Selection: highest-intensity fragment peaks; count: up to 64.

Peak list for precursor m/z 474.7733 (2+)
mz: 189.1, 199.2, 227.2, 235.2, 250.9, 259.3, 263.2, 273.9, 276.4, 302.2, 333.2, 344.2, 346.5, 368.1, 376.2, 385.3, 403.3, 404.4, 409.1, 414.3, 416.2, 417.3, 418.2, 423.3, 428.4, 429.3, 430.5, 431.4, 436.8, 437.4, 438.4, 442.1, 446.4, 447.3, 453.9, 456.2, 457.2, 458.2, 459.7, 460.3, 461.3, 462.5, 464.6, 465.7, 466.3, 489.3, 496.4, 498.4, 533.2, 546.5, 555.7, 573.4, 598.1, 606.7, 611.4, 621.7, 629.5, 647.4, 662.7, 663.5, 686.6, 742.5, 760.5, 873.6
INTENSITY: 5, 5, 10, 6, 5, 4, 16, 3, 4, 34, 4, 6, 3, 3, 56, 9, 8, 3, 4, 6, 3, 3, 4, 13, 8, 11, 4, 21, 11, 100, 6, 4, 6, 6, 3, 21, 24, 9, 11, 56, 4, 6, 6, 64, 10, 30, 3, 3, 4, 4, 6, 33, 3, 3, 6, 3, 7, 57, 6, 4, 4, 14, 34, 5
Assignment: DFLIGTLIG
Confidence: 99%
Other contenders: none found
PTMs: none
Formula: C45H73N9O13
Mass error: -0.8 ppm
Cleavages seen: 7 of 8
Source protein: Uncharacterized protein YtxH (ytxH, P40780)
Precursor neutral mass: 947.532 Da
Termini: one end was not made by the enzyme
Identified fragments: 189.1 (y2), 235.2 (a2), 263.2 (b2), 302.2 (y3), 376.2 (b3), 385.3 (y4-H2O), 403.3 (y4), 460.3 (y5), 465.7 (p-H2O^2), 489.3 (b4), 546.5 (b5), 573.4 (y6), 647.4 (b6), 686.6 (y7), 742.5 (b7-H2O), 760.5 (b7), 873.6 (b8)

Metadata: Species sampled: Bacillus subtilis subsp. subtilis str. 168. Recorded for this sample: strain: 168 trp+; material: cells (intracellular proteins); extract: Lys-C digest; method: LTQ Orbitrap Elite, CID. The fragmentation method was CID. The fragment scans are low resolution (about ±0.5 m/z).